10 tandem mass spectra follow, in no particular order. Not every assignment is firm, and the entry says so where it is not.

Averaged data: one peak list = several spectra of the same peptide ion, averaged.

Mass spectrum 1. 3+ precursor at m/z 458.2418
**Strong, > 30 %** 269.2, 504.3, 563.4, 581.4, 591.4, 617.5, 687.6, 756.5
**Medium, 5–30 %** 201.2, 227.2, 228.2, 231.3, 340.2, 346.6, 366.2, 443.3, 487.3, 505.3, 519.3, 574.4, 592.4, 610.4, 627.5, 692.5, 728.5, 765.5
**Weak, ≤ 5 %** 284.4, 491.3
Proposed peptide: ERPPEFLEEVK [weak]
What each peak is: y4 (504.3), y5 (617.5), b6 (756.5), b2-NH3 (269.2), b3-NH3 (366.2), y2-H2O (228.2), y4 isotope (505.3)

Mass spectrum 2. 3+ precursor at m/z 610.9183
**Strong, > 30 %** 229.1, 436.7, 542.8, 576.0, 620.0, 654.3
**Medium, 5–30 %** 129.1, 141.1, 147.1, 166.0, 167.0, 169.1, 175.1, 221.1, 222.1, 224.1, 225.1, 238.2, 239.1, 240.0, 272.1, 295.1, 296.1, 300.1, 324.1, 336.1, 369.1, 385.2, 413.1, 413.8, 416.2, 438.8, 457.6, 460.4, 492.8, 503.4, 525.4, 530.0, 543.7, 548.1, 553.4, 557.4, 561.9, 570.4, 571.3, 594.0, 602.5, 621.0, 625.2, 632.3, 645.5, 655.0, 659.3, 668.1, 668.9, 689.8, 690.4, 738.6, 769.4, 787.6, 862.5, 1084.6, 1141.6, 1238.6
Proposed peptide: ADAPAS[Phospho]PGGGGGSHESGSPR [very strong]
Modifications: phosphorylation on S6
What each peak is: y14²⁺ (620.0), y15-H3PO4²⁺ (654.3), y12²⁺ (542.8), y15-H3PO4³⁺ (436.7), y13²⁺ (571.3), y5 (503.4), y6 (632.3), y17-H3PO4²⁺ or y16²⁺ (738.6), y2 (272.1), y14³⁺ (413.8), b7 (690.4), y12 (1084.6), b2-H2O (169.1), y14 (1238.6), y13 (1141.6), y17²⁺ (787.6), b16-H3PO4²⁺ (659.3), y1 (175.1), y9²⁺ (457.6), y7 (769.4), y4 (416.2)

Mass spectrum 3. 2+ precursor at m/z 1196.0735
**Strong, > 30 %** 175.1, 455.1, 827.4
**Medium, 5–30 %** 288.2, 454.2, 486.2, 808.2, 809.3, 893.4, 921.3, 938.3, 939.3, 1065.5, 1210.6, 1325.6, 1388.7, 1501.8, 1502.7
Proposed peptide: DPNQNQQIQN[Deamidated]FGDPFLM[Oxidation]VIR [moderate]
What each peak is: y1 (175.1), b4 (455.1), y2 (288.2), y11 (1325.6), y10 (1210.6), b7-NH3 (808.2), b8 (938.3), b8-NH3 (921.3), b7-NH3 isotope (809.3)

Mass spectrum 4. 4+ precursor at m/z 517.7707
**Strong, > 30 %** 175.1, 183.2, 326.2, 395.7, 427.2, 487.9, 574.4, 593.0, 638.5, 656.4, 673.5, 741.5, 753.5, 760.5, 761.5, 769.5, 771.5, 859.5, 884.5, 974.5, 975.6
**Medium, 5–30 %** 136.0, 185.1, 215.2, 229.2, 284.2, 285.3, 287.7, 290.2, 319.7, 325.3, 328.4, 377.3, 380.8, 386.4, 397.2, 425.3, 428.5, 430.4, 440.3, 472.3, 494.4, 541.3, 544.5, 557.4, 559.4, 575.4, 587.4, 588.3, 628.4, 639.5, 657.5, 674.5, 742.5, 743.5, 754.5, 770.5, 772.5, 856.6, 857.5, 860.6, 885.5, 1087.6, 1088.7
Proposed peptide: DPARFPSLPIDVSVFHDR [very strong]
Modifications: none
What each peak is: y8 (974.5), y6 (760.5), y4 (574.4), b7 (771.5), b7-H2O (753.5), y10³⁺ (395.7), y10²⁺ (593.0), y8 isotope (975.6), y13²⁺ (741.5), y7 (859.5), y3 (427.2), y5 (673.5), y1 (175.1), y8²⁺ (487.9), y6 isotope (761.5), b8 (884.5), a8 (856.6), b5 (587.4), y9 (1087.6), b7 isotope (772.5), y4 isotope (575.4), b7-H2O isotope (754.5), y7²⁺ (430.4), y6²⁺ (380.8), y9²⁺ (544.5), y2 (290.2), b4 (440.3), a2 (185.1), y7 isotope (860.6), y4²⁺ (287.7), y5 isotope (674.5), y9 isotope (1088.7), b7²⁺ (386.4), a5 (559.4), b8 isotope (885.5), b3 (284.2), b5 isotope (588.3)

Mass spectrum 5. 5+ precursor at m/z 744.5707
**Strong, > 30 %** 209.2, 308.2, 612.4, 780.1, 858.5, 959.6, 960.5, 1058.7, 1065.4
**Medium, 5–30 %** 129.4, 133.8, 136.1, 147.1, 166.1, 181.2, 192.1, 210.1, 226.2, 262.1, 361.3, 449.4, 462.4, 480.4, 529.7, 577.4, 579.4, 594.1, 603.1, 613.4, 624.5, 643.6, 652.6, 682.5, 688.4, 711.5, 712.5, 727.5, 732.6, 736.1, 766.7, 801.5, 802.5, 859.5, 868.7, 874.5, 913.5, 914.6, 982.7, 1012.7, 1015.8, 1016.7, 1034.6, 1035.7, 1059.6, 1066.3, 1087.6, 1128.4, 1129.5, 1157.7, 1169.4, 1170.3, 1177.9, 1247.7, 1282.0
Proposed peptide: AHVSALTGHDNTVC[Carbamidomethyl]SVFARPTDPQVVTGSHDTTIK [very strong]
Modifications: carbamidomethylation on C14
What each peak is: y9 (959.6), b2 (209.2), y8 (858.5), y9 isotope (960.5), b3 (308.2), b22³⁺ (780.1), y10 (1058.7), y8 isotope (859.5), y9²⁺ (480.4), b12²⁺ (603.1), b22²⁺ (1169.4), a2 or y3²⁺ (181.2), y10 isotope (1059.6), b9 (874.5), y1 (147.1), b13²⁺ (652.6), y3 (361.3), y12²⁺ or b13-H2O²⁺ (643.6), b14²⁺ (732.6), y7 (801.5), b19²⁺ (1012.7), y4 (462.4), b24²⁺ (1282.0), y11 (1157.7), b6 or y11²⁺ (579.4), y5 (577.4)

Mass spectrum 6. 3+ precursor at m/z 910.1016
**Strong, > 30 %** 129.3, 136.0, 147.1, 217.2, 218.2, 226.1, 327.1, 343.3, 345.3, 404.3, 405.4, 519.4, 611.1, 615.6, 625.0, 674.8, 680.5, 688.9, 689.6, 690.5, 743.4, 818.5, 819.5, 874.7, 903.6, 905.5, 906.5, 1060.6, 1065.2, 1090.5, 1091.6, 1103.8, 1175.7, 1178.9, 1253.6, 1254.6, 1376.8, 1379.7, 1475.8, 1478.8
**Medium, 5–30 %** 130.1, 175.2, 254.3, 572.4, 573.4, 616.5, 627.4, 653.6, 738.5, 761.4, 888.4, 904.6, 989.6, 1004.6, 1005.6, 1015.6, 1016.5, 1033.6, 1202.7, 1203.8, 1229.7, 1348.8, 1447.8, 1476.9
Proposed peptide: AGPFGGIFRPDNFVYGQSGAGNN[Deamidated]WAK [strong]
Modifications: deamidation on N23
What each peak is: y3 (404.3), y9 (905.5), y12 (1253.6), y11 (1090.5), y8 (818.5), b13²⁺ (688.9), y22²⁺ (1178.9), y11 isotope (1091.6), y12 isotope (1254.6), b2 or y1-H2O (129.3), y6 (690.5), y4 (519.4), b12²⁺ (615.6), b13 (1376.8), b9 (903.6), b14 (1475.8), y8 isotope (819.5), b3 (226.1), y1 (147.1), y19²⁺ (1065.2), y9 isotope (906.5), y7-H2O (743.4), y3 isotope (405.4), b14²⁺ (738.5), y10 (1033.6), b9 isotope (904.6), a7 (572.4), b14 isotope (1476.9), a13 (1348.8), y10-NH3 (1016.5), y7 (761.4), y10-H2O (1015.6), y12²⁺ (627.4), b12 (1229.7)

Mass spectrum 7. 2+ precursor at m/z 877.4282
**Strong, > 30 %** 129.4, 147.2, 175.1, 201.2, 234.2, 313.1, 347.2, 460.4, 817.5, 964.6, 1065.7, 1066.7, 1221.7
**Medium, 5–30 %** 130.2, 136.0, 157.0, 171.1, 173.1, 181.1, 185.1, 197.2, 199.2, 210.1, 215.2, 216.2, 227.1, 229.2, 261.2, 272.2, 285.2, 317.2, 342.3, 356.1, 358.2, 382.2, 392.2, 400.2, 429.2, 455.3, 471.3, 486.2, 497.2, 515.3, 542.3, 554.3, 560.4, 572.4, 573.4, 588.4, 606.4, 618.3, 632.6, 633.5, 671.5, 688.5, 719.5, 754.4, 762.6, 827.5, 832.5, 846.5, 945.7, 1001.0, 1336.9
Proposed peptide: ESGGSDGVTFEDLIISK [very strong]
Modifications: none
What each peak is: y9 (1065.7), y9 isotope (1066.7), y3 (347.2), y8 (964.6), y2 (234.2), y4 (460.4), y7 (817.5), y1 (147.2), y11 (1221.7), b4-H2O (313.1), b2-H2O (199.2), y6-NH3 (671.5), y6 (688.5), b5-H2O (400.2), y12 (1336.9), y2-H2O (216.2), b6-H2O (515.3)

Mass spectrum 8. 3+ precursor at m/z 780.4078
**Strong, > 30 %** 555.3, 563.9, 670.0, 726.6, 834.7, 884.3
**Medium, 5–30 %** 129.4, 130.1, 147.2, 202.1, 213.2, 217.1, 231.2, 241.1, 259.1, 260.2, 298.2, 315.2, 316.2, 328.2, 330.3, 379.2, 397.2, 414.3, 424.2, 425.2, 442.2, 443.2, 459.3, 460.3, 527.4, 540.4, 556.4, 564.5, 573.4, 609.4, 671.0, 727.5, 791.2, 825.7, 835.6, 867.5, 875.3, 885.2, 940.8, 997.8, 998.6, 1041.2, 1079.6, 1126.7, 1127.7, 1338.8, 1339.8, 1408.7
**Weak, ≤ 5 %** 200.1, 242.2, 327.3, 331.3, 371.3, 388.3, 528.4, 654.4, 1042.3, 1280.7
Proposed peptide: EESNLVSELPDPERTALAQLK [very strong]
Modifications: none
What each peak is: y15²⁺ (834.7), y16²⁺ or b16²⁺ (884.3), y12²⁺ (670.0), y10²⁺ (563.9), y13²⁺ (726.6), y10 (1126.7), y14²⁺ (791.2), b4-H2O (442.2), y12 (1338.8), y19²⁺ (1041.2), y17²⁺ (940.8), b2-H2O (241.1), y2 (260.2), y1 (147.2), b5 (573.4), a2 (231.2), y10 isotope (1127.7), y12 isotope (1339.8), y4 (459.3), b3-H2O (328.2), y18²⁺ (997.8), b2 (259.1), b4 (460.3), y15-H2O²⁺ (825.7), y3 (388.3), y3-NH3 (371.3), b6-H2O (654.4)

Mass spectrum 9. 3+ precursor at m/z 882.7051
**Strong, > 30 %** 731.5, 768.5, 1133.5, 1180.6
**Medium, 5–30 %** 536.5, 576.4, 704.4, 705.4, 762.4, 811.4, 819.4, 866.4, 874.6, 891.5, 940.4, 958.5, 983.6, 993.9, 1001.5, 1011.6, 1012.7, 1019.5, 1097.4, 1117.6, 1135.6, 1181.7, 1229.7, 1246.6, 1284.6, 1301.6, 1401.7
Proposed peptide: EHNM[Oxidation]PDAFLDDVINEADQDNDGR [very strong]
Modifications: oxidation on M4
What each peak is: y10 (1133.5), y7 (819.4), y9 (1019.5), y6 (704.4), b8 (958.5), y11 (1246.6), b7 (811.4), y18²⁺ (1011.6), y6 isotope (705.4), y5 (576.4), b11 (1301.6), b9²⁺ (536.5), y9-H2O (1001.5), b8-H2O (940.4), y11-NH3 (1229.7)

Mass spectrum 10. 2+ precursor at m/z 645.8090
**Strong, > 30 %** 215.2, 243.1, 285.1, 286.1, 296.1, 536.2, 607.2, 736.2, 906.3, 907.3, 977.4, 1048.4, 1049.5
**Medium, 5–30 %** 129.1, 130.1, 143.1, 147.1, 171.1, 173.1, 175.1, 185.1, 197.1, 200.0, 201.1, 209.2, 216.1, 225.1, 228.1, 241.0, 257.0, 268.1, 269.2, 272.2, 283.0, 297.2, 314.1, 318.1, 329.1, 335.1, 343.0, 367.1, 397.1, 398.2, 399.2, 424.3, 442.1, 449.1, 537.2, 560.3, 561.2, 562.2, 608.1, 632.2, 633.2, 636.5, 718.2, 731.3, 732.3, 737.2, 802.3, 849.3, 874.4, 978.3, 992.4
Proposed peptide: EIAAGLEASNC[Carbamidomethyl]R [very strong]
Modifications: carbamidomethylation on C11
What each peak is: a2 (215.2), y8 (906.3), y6 (736.2), y10 (1048.4), y5 (607.2), y9 (977.4), b3-H2O (296.1), b2 (243.1), y10 isotope (1049.5), y4 (536.2), y8 isotope (907.3), y7 (849.3), b3 (314.1), y9 isotope (978.3), y1 (175.1), y6 isotope (737.2), y5 isotope (608.1), y2 (335.1), y4 isotope (537.2), b5 (442.1), b4-H2O (367.1), y6-H2O (718.2), y3 (449.1), b2-H2O (225.1)

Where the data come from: Sample: Zea mays. MS2 fragmentation method: HCD. Expect fragment mass errors of up to 0.5 m/z.